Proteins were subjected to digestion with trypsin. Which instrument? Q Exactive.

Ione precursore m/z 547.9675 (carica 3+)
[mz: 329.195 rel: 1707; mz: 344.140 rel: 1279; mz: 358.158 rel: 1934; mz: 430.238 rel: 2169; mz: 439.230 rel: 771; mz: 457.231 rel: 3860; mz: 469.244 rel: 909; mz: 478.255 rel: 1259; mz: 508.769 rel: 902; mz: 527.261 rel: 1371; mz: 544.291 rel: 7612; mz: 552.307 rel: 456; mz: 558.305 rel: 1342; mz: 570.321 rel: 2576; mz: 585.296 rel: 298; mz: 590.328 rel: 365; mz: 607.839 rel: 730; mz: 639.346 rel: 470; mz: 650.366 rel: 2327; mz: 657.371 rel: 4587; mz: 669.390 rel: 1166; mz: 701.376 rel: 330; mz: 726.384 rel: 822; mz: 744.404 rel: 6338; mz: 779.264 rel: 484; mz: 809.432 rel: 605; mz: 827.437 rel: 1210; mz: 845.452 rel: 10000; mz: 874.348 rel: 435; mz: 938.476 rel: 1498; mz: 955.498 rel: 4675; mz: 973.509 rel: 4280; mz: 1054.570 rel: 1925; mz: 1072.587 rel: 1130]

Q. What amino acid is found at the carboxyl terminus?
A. It is arginine (R).

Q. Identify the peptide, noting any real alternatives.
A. LVEDIVQTSINTGPR
Match confidence: firm
Could also be: -

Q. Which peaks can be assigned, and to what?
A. 845.45 [y8], 544.29 [y5], 744.40 [y7], 955.50 [y9-18], 657.37 [y6], 973.51 [y9], 457.23 [b4], 570.32 [b5], 430.24 [y4], 1054.57 [y10-18], 329.20 [y3], 527.26 [y5-17], 478.26 [y9-18^2+], 827.44 [y8-18], 669.39 [b6], 1072.59 [y10], 726.38 [y7-18], 439.23 [b4-18], 552.31 [b5-18]

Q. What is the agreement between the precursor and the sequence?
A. Referenced to the computed m/z of 547.9651, the error is +4.5 ppm.

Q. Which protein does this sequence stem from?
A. Uncharacterized aarF domain-containing protein kinase At5g05200, chloroplastic (At5g05200, Q9ASX5), residues 68 to 82 (not unique: other genes encoding it, 2).